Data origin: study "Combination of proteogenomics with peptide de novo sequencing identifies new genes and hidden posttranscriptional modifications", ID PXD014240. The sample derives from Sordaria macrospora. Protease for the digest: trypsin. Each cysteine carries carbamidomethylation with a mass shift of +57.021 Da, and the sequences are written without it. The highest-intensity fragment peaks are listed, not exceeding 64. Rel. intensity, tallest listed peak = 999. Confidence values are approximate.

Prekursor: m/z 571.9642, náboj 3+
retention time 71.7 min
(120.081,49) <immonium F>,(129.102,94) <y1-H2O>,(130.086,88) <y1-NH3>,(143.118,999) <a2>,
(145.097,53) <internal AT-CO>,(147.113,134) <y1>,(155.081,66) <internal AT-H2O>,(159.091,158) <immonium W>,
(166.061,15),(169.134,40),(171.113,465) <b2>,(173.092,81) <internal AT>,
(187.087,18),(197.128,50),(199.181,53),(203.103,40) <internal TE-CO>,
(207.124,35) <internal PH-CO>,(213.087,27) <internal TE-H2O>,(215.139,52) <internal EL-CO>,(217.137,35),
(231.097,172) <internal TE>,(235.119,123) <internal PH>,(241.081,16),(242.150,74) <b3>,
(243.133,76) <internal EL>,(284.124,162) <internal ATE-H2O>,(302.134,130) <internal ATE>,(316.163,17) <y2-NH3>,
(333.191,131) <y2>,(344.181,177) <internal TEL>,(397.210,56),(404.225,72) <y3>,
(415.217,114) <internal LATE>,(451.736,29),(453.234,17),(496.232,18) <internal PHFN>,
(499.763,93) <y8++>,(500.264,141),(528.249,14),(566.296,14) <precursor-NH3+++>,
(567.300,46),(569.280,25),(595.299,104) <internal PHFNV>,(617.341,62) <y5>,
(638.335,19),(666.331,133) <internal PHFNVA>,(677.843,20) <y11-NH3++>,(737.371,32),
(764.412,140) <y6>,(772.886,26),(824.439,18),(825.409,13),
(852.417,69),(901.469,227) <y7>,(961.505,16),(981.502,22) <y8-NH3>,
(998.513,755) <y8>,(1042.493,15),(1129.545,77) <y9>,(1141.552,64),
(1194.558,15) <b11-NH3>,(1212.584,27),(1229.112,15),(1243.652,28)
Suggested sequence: GLATELMPHFNVAWK
How sure: confident, 99%
Modified residues: none
Chemical formula: C80H120N20O20S
Precursor mass error: -0.0 ppm
Backbone bonds with an ion: 10 of 14
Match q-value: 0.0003
Protein: Biotin carboxylase (SMACR_09567, A0A8S8ZG96)
Position in protein: 1658-1672
Measured neutral mass: 1712.871 Da
Peptide ends: one end was not made by the enzyme
Stretches of unproven order: G1-L2, T4-L6, N11-V12